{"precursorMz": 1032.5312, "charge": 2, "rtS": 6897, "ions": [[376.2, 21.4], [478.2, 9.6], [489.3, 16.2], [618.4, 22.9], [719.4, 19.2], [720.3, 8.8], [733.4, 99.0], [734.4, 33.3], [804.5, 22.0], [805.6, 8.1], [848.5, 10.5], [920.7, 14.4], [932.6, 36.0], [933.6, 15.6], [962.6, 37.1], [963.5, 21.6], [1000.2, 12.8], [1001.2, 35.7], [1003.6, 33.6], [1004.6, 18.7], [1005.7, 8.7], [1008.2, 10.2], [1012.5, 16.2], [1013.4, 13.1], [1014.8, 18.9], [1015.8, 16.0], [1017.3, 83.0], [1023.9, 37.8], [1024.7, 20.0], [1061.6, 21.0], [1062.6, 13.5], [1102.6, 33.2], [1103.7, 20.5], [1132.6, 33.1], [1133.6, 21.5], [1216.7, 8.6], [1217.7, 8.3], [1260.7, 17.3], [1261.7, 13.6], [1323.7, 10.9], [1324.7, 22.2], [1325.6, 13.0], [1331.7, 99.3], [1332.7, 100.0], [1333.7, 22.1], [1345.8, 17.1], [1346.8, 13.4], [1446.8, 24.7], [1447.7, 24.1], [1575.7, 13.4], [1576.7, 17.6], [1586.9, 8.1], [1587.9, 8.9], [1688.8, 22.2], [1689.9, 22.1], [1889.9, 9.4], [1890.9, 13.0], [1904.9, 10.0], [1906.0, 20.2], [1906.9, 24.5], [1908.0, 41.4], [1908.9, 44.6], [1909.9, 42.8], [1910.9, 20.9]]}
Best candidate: (+304.21)-ALEDAQAVNEQLSSER
Conf.: 0.99
Mods: a TMTpro tag on the N-terminus | Mass error: +1.1 ppm | From protein: Centrosomal protein of 131 kDa (CEP131, Q9UPN4)
Marked peaks: b1 376.2, y4 478.2, b2 489.3, b3 618.4, y6 719.4, y6 isotope 720.3, b4 733.4, b4 isotope 734.4, b5 804.5, b5 isotope 805.6, y7 848.5, b6 932.6, b6 isotope 933.6, y8 962.6, y8 isotope 963.5, b7 1003.6, b7 isotope 1004.6, parent-H2O++ 1023.9, y9 1061.6, y9 isotope 1062.6, b8 1102.6, b8 isotope 1103.7, y10 1132.6, y10 isotope 1133.6, b9 1216.7, b9 isotope 1217.7, y11 1260.7, y11 isotope 1261.7, y12 1331.7, y12 isotope 1332.7, b10 1345.8, b10 isotope 1346.8, y13 1446.8, y13 isotope 1447.7, y14 1575.7, b12 1586.9, b12 isotope 1587.9, y15 1688.8, y15 isotope 1689.9, b15 1889.9, b15 isotope 1890.9

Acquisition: The origin of the sample is Homo sapiens. The sample: strain: HEK293A; material: cells; extract: streptavidin pulldown of biotinylated proteins; multiplexed conditions: Galphaq(Q209L)-TurboID, Galphaq(wild type)-TurboID, TurboID-CaaX control. enzyme=trypsin. The instrument was Orbitrap Fusion, and the fragmentation method was CID. Fragment masses are of low resolution, good to about 0.5 m/z.